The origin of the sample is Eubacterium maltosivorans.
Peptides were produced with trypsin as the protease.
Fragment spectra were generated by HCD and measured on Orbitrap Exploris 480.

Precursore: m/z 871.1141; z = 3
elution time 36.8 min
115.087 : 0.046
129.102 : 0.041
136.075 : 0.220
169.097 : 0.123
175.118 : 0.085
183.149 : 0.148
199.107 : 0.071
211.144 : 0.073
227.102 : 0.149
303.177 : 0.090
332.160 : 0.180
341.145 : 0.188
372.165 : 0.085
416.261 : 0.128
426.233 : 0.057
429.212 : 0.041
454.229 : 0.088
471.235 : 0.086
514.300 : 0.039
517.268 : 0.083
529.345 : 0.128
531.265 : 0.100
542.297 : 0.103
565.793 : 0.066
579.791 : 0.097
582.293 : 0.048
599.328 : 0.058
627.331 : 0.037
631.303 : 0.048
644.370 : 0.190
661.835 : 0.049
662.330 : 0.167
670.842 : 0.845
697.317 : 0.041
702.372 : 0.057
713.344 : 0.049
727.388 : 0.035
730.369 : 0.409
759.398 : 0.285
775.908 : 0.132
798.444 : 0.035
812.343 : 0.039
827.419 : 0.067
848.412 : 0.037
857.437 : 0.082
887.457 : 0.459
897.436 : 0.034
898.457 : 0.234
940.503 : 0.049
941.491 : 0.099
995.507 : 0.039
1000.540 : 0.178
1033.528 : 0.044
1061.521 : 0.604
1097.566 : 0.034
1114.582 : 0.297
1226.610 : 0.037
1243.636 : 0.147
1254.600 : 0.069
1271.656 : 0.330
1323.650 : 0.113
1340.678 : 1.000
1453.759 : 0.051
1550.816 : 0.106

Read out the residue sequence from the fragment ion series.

For the precursor at m/z 871.1141 in charge state 3+, the neutral mass is 2610.320 Da.

y series | from C-terminus | start H2O + H+ (19.018):
y1 175.118: +156.100 = R
y2 303.177: +128.059 = Q
y3 416.261: +113.084 = L/I
y4 529.345: +113.084 = L/I
y5 644.370: +115.025 = D
y6 759.398: +115.028 = D
y7 887.457: +128.059 = Q
y8 1000.540: +113.083 = L/I
y9 1114.582: +114.042 = N
y10 1243.636: +129.054 = E
y11 1340.678: +97.042 = P
y12 1453.759: +113.081 = L/I
y13 1550.816: +97.057 = P
Difference between MH+ and the last y ion: 1060.51 = a stretch of undetermined residues

Series: b; read from: N-terminus; start: a proton (1.007):
b 631.303: +630.296 = a stretch of undetermined residues
b 730.369: +99.066 = V
b 827.419: +97.050 = P
b 898.457: +71.038 = A
b 1061.521: +163.064 = Y
b 1271.656: +210.135 = a gap that may be L/I + P (this step gives no order)

Putting the steps together: {630.296}VPAYPLPENLQDDLLQR. This is not a full sequence. L stands for leucine or isoleucine, which have the same mass.

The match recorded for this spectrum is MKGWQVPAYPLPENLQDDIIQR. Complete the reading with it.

MKGWQ accounts for the 630.296 gap (calc. 630.295).
The peptide's calculated mass is 2610.326 Da.

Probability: 99%
Assignments:
- 136.075: Y immonium
- 169.097: int(PA)
- 175.118: y(1)+
- 183.149: int(PL-CO)
- 199.107: int(PE-CO)
- 211.144: int(PL)
- 227.102: int(PE)
- 303.177: y(2)+
- 332.160: int(PAY)
- 341.145: int(PEN)
- 372.165: int(GWQ)
- 416.261: y(3)+
- 429.212: int(PAYP)
- 454.229: int(LPEN)
- 471.235: int(GWQV)
- 529.345: y(4)+
- 531.265: b(9)++
- 542.297: int(PAYPL)
- 579.791: b(10)++
- 627.331: b(11)-H2O++
- 631.303: b(5)+
- 644.370: y(5)+
- 661.835: y(11)-H2O++
- 662.330: y(11)-NH3++
- 670.842: y(11)++
- 697.317: int(PENLQD)
- 702.372: a(6)+
- 713.344: b(6)-NH3+
- 727.388: y(12)++
- 730.369: b(6)+
- 759.398: y(6)+
- 775.908: y(13)++
- 827.419: b(7)+
- 857.437: y(14)++
- 887.457: y(7)+
- 898.457: b(8)+
- 941.491: y(16)++
- 1000.540: y(8)+
- 1033.528: a(9)+
- 1061.521: b(9)+
- 1114.582: y(9)+
- 1243.636: y(10)+
- 1271.656: b(11)+
- 1323.650: y(11)-NH3+
- 1340.678: y(11)+
- 1453.759: y(12)+
- 1550.816: y(13)+